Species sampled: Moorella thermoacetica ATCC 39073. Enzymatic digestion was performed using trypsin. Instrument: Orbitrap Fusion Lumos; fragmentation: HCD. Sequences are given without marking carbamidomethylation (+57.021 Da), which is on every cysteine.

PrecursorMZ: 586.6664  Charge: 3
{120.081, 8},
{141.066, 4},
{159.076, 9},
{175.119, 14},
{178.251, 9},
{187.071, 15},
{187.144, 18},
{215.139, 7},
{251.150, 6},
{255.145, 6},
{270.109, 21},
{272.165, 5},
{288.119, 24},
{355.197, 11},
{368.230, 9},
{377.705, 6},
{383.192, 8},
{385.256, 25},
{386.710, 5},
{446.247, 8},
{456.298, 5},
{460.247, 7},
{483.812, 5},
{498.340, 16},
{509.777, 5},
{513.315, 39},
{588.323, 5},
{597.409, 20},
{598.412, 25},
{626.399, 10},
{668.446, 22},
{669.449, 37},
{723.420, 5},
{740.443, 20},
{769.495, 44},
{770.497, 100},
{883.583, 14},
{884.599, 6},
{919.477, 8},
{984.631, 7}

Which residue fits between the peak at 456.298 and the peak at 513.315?
With a residue mass of 57.021, glycine (G) matches the gap of 57.017.

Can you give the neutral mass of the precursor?
1756.977 Da, calculated as (m/z − 1.00728) × 3.

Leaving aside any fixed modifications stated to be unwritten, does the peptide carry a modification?
No, there is none to report.

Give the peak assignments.
175.119 y1, 385.256 y3, 456.298 y4, 513.315 y5, 626.399 y6, 740.443 y7, 251.150 b2, 588.323 b5, 386.710 b7++, 919.477 b8, 460.247 b8++, 509.777 b9++, 255.145 y2-NH3, 368.230 y3-NH3, 723.420 y7-NH3, 377.705 b7-H2O++, 120.081 Imm-F

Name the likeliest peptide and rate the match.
{"LHIHSPSFVNLGALPR": "99%"}
Likely interfering peptide: GETITAVIPIR [z=2] - 187.071 b2, 288.119 b3, 498.340 y4, 597.409 y5, 668.446 y6, 769.495 y7